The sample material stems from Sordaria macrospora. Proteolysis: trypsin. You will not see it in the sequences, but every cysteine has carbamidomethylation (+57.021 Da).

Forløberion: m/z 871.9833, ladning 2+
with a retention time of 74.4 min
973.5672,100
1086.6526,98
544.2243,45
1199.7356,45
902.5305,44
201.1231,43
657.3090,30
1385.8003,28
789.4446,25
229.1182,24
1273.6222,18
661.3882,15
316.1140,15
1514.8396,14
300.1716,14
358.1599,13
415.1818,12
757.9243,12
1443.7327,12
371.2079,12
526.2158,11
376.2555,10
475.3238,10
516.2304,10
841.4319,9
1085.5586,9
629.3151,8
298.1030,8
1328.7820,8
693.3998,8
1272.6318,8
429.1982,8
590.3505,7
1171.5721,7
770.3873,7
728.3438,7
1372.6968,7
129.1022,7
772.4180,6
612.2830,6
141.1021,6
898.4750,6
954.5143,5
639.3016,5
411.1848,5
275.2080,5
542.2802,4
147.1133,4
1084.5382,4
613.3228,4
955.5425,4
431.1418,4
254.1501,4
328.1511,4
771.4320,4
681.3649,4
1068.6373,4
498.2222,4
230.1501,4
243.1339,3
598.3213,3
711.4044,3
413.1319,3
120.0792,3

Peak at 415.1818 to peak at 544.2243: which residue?
The difference is 129.0425, which corresponds to glutamate (E), residue mass 129.0426.

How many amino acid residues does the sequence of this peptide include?
16 residues long.

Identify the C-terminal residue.
K, lysine.

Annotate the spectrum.
y1 = 147.11, y2 = 275.21, y3 = 376.26, y4 = 475.32, y5 = 590.35, y6 = 661.39, y7 = 789.44, y8 = 902.53, y9 = 973.57, y10 = 1086.65, y11 = 1199.74, y12 = 1328.78, y13 = 1385.80, y13^2 = 693.40, y14 = 1514.84, y14^2 = 757.92, b2 = 229.12, b3 = 358.16, b4 = 415.18, b5 = 544.22, b6 = 657.31, b7 = 770.39, b8 = 841.43, b9 = 954.51, y1-H2O = 129.10, y7-H2O = 771.43, y7-NH3 = 772.42, y10-H2O = 1068.64, b5-H2O = 526.22, b6-H2O = 639.30, a2 = 201.12, a5 = 516.23, a6 = 629.32, int TK = 230.15, int IE = 243.13, int EGE-H2O = 298.10, int EGE = 316.11, int IEGE = 429.20

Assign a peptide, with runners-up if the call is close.
DIEGEIIALQADVTKK
Probability: 0.99
Probable second peptide in the scan: LWAVTSGEFAGTTFVR/2 at m/z 871.45, with b2 = 300.17, b3 = 371.21, y8 = 898.48, y10 = 1084.54, y11 = 1171.57